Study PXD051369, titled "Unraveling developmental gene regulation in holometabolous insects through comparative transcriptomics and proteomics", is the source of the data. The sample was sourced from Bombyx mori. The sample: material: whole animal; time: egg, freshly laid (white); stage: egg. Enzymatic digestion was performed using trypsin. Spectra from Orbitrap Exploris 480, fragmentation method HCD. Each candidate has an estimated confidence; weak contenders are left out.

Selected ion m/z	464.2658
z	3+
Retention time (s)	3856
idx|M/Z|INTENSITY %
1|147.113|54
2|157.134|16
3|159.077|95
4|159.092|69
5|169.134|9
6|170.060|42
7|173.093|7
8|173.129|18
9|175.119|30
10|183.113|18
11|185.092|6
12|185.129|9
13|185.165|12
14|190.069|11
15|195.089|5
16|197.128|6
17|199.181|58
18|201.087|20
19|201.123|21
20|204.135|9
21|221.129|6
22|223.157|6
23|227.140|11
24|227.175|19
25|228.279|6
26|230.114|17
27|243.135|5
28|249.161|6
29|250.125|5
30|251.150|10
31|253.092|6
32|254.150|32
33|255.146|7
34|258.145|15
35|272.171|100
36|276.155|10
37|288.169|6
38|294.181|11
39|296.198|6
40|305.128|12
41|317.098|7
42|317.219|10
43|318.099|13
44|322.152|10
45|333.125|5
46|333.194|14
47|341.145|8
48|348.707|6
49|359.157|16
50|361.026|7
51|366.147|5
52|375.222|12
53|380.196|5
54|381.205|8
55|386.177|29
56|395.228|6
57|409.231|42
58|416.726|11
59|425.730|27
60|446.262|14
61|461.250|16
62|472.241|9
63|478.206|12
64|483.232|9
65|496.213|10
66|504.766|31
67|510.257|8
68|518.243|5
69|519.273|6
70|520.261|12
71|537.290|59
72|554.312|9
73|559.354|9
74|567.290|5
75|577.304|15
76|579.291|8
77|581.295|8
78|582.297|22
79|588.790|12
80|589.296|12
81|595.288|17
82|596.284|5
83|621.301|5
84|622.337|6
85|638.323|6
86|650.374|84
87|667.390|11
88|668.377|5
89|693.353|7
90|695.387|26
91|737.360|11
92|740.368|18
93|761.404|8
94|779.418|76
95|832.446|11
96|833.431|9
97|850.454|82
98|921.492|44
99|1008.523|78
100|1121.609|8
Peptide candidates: {"GRGDPVLHIELGK": "fairly high, 90%"}
Modified residues: none
Formula: C61H103N19O18
Precursor error: +2.0 ppm
Explained intensity: 11%
Bond coverage: 10 of 12
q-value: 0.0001
Protein match: Phosphopantothenoylcysteine decarboxylase (A0A8R1WHP2)
Protein positions: 77-89
Neutral mass: 1389.776 Da
Residues whose order the peaks leave open: R2-D4
Fragment annotation:
* 147.113 = y1
* 204.135 = y2
* 317.219 = y3
* 348.707 = y6++
* 386.177 = b4
* 416.726 = b8++
* 446.262 = y4
* 483.232 = b5
* 582.297 = b6
* 667.390 = y12++
* 695.387 = b7
* 832.446 = b8
Likely also present: SAILSAAELQHPR (3+, m/z 464.92): b2 159.077, y1 175.119, y2 272.171, y3 409.231, y4 537.290, y5 650.374, y6 779.418, y7 850.454, y8 921.492, y9 1008.523, y10 1121.609